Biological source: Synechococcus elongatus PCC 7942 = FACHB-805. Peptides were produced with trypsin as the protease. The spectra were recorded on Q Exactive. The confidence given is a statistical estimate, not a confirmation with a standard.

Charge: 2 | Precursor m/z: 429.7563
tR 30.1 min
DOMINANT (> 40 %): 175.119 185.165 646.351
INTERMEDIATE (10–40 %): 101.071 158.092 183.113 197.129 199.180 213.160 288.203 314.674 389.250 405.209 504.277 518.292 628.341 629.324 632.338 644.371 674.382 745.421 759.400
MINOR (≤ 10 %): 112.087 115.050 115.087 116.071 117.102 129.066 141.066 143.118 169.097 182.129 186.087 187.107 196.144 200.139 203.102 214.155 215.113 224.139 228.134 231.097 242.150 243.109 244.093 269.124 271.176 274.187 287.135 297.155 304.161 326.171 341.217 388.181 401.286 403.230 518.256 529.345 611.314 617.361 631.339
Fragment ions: y1 +R 175.119, y2 +E 304.161, y3 +T 405.209, y4 +L 518.292, y5 +Q 646.351, y6 +V 745.421, b2 +LV 213.160, b3 +Q 341.217, y1-NH3 158.092, y2-NH3 287.135, y3-NH3 388.181, y5-H2O 628.341, y5-NH3 629.324, y5-H2O(2+) 314.674, a2 185.165, int(VQ-CO) 200.139, int(TE-CO) 203.102, int(QL-CO) 214.155, int(VQ) 228.134, int(TE) 231.097, int(QL) 242.150, imm Q 101.071, imm R-NH3 112.087
Candidate: LVQLTER (confidence 0.99)
Mods: none
Precursor error: +1.1 ppm
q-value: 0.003
Source protein: NAD(P)H-quinone oxidoreductase chain 4 2 (ndhD2, Q31LR3)
Residues: 494-500
Protein's organism: Synechococcus elongatus
Measured neutral mass: 857.498 Da
Order taken from the database: none